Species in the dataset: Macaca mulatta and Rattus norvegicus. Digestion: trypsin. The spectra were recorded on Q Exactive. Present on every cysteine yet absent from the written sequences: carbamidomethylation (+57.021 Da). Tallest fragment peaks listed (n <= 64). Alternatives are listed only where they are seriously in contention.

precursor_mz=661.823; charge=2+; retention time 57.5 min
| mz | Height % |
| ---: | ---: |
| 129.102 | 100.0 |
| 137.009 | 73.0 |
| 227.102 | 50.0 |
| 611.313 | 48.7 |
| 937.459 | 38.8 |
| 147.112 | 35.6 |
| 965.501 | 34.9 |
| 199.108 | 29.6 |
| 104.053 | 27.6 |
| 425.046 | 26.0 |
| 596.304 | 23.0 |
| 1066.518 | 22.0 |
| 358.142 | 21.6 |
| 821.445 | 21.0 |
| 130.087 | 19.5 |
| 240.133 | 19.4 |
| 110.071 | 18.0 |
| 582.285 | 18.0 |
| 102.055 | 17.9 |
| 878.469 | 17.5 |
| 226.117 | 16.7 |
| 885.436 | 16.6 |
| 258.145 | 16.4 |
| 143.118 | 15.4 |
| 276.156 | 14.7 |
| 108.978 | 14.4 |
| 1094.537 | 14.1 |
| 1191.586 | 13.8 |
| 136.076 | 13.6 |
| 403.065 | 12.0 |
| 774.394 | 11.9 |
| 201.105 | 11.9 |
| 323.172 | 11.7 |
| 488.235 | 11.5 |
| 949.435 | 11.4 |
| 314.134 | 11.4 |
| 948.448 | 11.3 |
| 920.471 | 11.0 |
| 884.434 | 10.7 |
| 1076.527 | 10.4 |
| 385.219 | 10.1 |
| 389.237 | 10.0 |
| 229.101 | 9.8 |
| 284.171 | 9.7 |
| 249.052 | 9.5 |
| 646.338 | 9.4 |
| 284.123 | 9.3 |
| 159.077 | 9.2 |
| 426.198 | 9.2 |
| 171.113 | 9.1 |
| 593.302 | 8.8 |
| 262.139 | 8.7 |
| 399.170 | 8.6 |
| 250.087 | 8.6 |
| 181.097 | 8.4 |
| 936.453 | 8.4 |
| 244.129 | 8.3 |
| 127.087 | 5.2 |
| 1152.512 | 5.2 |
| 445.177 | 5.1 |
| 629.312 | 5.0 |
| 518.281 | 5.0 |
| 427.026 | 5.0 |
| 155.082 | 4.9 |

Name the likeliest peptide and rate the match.
MPESGPLPETHK (confident)

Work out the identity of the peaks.
147.112 (y1), 284.171 (y2), 385.219 (y3), 611.313 (y5), 821.445 (y7), 878.469 (y8), 965.501 (y9), 1094.537 (y10), 1191.586 (y11), 596.304 (y11++), 229.101 (b2), 358.142 (b3), 445.177 (b4), 129.102 (y1-H2O), 130.087 (y1-NH3), 593.302 (y5-H2O), 1076.527 (y10-H2O), 201.105 (a2), 314.134 (PES internal), 102.055 (imm. E), 104.053 (imm. M), 110.071 (imm. H)

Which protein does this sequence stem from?
VGF nerve growth factor inducible (VGF, F6QHR1, Macaca mulatta), residues 235 to 246; it is shared, with other genes numbering 1.